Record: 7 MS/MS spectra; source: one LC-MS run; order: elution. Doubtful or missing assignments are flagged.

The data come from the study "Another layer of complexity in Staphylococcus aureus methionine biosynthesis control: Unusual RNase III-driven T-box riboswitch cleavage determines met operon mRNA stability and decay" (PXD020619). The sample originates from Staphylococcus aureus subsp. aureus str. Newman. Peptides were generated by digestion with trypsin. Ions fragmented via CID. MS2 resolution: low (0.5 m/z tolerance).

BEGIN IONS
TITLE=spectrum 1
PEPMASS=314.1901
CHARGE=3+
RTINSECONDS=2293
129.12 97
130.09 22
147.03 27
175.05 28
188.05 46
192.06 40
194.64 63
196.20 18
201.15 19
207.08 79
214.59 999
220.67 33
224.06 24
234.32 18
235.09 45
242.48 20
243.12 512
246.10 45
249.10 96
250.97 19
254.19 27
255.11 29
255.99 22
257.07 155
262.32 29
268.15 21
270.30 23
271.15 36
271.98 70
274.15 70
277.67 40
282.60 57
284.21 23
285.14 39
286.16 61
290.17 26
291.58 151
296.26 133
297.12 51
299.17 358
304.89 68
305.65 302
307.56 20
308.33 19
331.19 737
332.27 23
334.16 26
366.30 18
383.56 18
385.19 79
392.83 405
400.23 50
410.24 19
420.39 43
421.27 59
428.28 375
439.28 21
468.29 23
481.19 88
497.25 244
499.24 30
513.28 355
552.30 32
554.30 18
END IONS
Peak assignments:
| m/z | ion |
|---|---|
| 175.05 | y1 +R |
| 274.15 | y2 +V |
| 331.19 | y3 +G |
| 428.28 | y4 +P |
| 214.59 | y4(2+) |
| 392.83 | y7(2+) +KDL |
| 285.14 | b2 +(cam)-VK |
| 400.23 | b3 +D |
| 513.28 | b4 +L |
| 305.65 | b5(2+) +P |
| 129.12 | a1 |
Peptide: (cam)-VKDLPGVR (confidence 0.70)
Neutral mass: 939.548 Da

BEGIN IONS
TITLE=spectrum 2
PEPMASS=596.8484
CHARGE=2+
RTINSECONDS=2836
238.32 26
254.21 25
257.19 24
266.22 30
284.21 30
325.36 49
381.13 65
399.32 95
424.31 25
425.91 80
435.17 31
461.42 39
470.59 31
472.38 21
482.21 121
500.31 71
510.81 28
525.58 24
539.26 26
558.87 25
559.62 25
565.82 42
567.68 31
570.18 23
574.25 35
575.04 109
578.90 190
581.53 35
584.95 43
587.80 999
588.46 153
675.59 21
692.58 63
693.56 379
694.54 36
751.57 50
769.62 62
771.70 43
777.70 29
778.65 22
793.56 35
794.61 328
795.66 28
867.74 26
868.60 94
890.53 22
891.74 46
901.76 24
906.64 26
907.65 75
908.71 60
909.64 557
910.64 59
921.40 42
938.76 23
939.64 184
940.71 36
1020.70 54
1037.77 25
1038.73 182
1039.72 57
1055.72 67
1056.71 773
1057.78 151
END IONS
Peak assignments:
| m/z | ion |
|---|---|
| 325.36 | y3 +AVK(+8) |
| 693.56 | y7 |
| 794.61 | y8 +T |
| 909.64 | y9 +D |
| 1056.71 | y10 +F |
| 284.21 | b2 +K(+8)F |
| 399.32 | b3 +D |
| 500.31 | b4 +T |
| 769.62 | b7 +PAT |
| 868.60 | b8 +V |
| 939.64 | b9 +A |
| 1038.73 | b10 +V |
| 675.59 | y7-18 |
| 266.22 | b2-18 |
| 751.57 | b7-18 |
| 425.91 | b8-18(2+) |
| 1020.70 | b10-18 |
| 472.38 | a4 |
| 587.80 | parent-18(2+) |
| 694.54 | y7+i |
| 795.66 | y8+i |
| 910.64 | y9+i |
| 940.71 | b9+i |
| 1057.78 | y10+i |
Peptide: K(+8)FDTPATVAVK(+8) (confidence 0.99)
Modified residues: a heavy SILAC label on K1 and a heavy SILAC label on K11
Neutral mass: 1191.682 Da
Stretches of unproven order: P5-T7

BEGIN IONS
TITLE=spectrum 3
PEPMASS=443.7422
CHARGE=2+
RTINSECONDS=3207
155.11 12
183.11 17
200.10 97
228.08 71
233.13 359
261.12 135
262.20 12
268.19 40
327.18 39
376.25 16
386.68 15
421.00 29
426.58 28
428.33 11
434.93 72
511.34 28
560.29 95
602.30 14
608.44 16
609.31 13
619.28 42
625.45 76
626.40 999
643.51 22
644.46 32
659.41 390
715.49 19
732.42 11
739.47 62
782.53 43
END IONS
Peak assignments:
| m/z | ion |
|---|---|
| 268.19 | y2 +LK(+8) |
| 511.34 | y4 +NE |
| 626.40 | y5 +D |
| 739.47 | y6 +I |
| 261.12 | b2 +FI |
| 376.25 | b3 +D |
| 619.28 | b5 +NE |
| 732.42 | b6 +L |
| 602.30 | b5-17 |
| 233.13 | a2 |
| 434.93 | parent-18(2+) |
Peptide: FIDNELK(+8) (confidence 0.99)
Modified residues: a heavy SILAC label on K7
Neutral mass: 885.470 Da
Stretches of unproven order: N4-E5

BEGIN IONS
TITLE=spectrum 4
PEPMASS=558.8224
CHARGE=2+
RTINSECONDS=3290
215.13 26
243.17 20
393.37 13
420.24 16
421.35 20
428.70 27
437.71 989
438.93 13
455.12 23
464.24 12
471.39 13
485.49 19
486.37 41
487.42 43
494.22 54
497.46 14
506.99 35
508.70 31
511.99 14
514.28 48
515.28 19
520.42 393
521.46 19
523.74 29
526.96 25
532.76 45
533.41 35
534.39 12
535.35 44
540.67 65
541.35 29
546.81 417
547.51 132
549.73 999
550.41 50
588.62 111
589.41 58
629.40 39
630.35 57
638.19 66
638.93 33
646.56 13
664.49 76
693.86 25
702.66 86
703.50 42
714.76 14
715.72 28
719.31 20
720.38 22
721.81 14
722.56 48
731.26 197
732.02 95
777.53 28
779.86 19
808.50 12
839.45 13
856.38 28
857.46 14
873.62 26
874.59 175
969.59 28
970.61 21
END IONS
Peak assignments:
| m/z | ion |
|---|---|
| 535.35 | y4 |
| 664.49 | y5 +E |
| 777.53 | y6 +I |
| 874.59 | y7 +P |
| 437.71 | y7(2+) |
| 969.59 | y8-18 |
| 215.13 | a2 |
| 549.73 | parent-18(2+) |
Peptide: ELPIEDVK(+8)R(+10) (confidence 0.99)
Modified residues: a heavy SILAC label on K8 and a heavy SILAC label on R9
Neutral mass: 1115.630 Da
Stretches of unproven order: E1-L2, D6-R9

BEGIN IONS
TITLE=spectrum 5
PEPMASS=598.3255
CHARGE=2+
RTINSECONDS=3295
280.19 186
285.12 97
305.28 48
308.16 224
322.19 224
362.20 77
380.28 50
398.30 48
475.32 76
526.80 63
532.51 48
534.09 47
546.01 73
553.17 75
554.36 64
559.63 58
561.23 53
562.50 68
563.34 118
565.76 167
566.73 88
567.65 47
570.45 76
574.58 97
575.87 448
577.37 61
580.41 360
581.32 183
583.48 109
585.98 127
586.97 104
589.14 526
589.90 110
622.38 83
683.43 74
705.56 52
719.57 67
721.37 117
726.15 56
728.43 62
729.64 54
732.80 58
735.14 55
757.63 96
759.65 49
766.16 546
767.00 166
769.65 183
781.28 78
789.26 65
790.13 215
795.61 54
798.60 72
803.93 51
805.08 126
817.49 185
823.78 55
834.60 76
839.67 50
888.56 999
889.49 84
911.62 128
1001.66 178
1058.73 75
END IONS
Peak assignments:
| m/z | ion |
|---|---|
| 305.28 | y3 +SAK |
| 817.49 | y8 |
| 888.56 | y9 +A |
| 1001.66 | y10 +I |
| 308.16 | b2 +(cam)-HI |
| 622.38 | b5 +ANE |
| 721.37 | b6 +V |
| 834.60 | b7 +L |
| 280.19 | a2 |
| 589.14 | parent-18(2+) |
| 889.49 | y9+i |
Peptide: (cam)-HIANEVLGSAK (confidence 0.55) or H(cam)IANEVLGSAK (confidence 0.20)
The site of the modification is ambiguous.
Neutral mass: 1194.636 Da

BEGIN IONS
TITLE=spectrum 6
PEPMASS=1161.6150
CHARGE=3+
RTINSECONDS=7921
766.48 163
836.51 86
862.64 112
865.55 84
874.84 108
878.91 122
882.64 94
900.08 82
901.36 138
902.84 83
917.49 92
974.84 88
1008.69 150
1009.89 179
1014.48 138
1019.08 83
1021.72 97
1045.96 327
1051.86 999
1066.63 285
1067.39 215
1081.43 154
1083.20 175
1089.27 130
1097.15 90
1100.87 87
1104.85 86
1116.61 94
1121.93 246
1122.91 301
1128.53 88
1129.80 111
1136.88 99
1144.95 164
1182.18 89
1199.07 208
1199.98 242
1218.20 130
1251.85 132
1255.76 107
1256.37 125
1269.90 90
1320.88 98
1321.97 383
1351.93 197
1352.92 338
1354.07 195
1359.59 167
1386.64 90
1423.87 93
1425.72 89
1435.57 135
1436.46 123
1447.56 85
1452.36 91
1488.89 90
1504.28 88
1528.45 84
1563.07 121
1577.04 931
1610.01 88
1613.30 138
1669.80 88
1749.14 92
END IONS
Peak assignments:
| m/z | ion |
|---|---|
| 766.48 | y7 |
| 1008.69 | y9 +EI |
| 1121.93 | y10 +I |
| 1351.93 | y12 +TE |
| 1199.07 | y23(2+) |
| 1320.88 | y25(2+) +MI |
| 1116.61 | b22(2+) |
| 862.64 | y8-17 |
Peptide: FALPNAEVMIHQPLGGAQGQATEIEIAANHILK isolated at M+1 (confidence 0.35) or FALPNAEVMIHQPLGGAQGQATEIEIAAN(deam)HILK (confidence 0.20)
Neutral mass: 3481.823 Da (M+1 peak)

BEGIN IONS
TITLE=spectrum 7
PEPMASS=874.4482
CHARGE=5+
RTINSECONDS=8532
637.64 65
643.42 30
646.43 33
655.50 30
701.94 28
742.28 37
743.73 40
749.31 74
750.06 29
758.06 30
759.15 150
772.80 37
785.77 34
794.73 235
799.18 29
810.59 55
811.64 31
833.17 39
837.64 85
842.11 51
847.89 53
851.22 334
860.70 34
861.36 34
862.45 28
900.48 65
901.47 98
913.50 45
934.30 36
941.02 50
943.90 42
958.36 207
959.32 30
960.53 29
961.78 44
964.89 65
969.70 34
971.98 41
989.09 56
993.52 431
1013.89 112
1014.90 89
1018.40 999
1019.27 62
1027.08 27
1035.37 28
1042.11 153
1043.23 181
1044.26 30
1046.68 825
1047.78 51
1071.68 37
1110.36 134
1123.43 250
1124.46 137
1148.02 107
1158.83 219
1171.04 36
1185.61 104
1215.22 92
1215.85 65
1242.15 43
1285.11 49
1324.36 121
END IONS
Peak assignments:
| m/z | ion |
|---|---|
| 759.15 | y13(2+) |
| 794.73 | y14(2+) +A |
| 851.22 | y15(2+) +L |
| 958.36 | y17(2+) +DV |
| 1043.23 | y19(2+) +GL |
| 1123.43 | y20(2+) +C(cam) |
| 1158.83 | y21(2+) +A |
| 1215.22 | y22(2+) +L |
| 1148.02 | y31(3+) |
| 1185.61 | y32(3+) +L |
| 1324.36 | y36(3+) |
Peptide: GQIVDETALIDALDNKEILAC(cam)GLDVLANEPIDHTHPLMGR isolated at M+1 (confidence 0.90)
Modified residues: carbamidomethylation on C21
Neutral mass: 4367.205 Da (M+1 peak)
Stretches of unproven order: G1-V4, D5-A8, I10-I18, G22-L23, D24-V25, N28-R40